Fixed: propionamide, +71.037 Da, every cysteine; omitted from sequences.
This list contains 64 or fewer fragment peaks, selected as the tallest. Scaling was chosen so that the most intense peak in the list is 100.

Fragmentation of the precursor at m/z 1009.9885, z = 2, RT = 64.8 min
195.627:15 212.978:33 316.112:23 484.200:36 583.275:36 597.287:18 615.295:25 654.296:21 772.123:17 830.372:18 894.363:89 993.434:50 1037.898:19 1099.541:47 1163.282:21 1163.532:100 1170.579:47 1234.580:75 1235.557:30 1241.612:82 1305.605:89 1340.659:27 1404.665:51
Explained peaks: y7 at 894.36, y8 at 993.43, y10 at 1163.53, y11 at 1234.58, y12 at 1305.61, y13 at 1404.67, b6 at 615.30, y10-CH4SO at 1099.54, y12-CH4SO at 1241.61, b6-H2O at 597.29, DEA internal at 316.11
Best match: LSVDEAVAAGLVGEEM[Oxidation]QER
Reliability: good, 90%
Modified residues: oxidation on M16; Formula: C83H139N23O33S; Monoisotopic mass: 2017.9626 Da; Explained intensity: 67%; Bonds covered: 6 of 18; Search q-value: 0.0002; Source protein: Epiplakin 1 (EPPK1, A0A3Q1LMV9); Species: Bos taurus

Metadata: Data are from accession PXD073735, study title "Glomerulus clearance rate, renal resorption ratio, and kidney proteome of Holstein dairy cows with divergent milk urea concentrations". This sample is of Bos taurus origin. Conditions of this sample: strain: German Holstein; material: kidney cortex and medulla; medium: total mixed ration, 15% crude protein. The digestion used trypsin. Instrument: Q Exactive HF.